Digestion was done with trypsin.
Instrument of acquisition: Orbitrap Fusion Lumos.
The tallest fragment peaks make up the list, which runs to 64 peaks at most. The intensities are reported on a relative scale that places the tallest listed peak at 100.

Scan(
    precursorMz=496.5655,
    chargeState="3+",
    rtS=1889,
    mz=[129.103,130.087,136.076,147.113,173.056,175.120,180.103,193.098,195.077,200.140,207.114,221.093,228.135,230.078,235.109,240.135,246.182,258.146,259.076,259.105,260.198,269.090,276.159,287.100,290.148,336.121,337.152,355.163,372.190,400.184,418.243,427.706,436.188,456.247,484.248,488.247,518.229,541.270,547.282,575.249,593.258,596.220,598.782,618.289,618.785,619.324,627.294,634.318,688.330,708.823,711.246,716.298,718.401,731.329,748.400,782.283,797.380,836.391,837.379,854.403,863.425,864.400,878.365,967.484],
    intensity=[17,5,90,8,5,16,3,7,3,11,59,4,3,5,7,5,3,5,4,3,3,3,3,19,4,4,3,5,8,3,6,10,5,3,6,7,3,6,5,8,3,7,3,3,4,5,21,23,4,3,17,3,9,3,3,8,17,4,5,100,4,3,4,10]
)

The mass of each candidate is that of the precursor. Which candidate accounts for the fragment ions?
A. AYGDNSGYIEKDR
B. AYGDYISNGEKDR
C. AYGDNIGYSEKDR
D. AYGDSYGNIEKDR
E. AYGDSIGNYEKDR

Selected: C, AYGDNIGYSEKDR. Matched fragment ions of the b and y series: 11 for A, 9 for B, 15 for C, 9 for D and 9 for E.

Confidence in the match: 99%
Labelled peaks:
mz,ion
175.120,y1
290.148,y2
418.243,y3
547.282,y4
634.318,y5
797.380,y6
854.403,y7
427.706,y7²⁺
967.484,y8
484.248,y8²⁺
541.270,y9²⁺
598.782,y10²⁺
627.294,y11²⁺
708.823,y12²⁺
235.109,b2
836.391,y7-H2O
837.379,y7-NH3
618.289,y11-H2O²⁺
618.785,y11-NH3²⁺
207.114,a2
173.056,internal GD
193.098,internal YG-CO
200.140,internal NI-CO
221.093,internal YG
228.135,internal NI
230.078,internal DN
287.100,internal GDN
336.121,internal YGD
400.184,internal GDNI
136.076,imm(Y)
Likely interfering peptide: EKYGDLADC[Carbamidomethyl]C[Carbamidomethyl]EK, charge 3, m/z 496.55; its peaks: y1 147.113, b2 258.146, y2 276.159, y3 436.188, b5 593.258, y4 596.220, y5 711.246, y6 782.283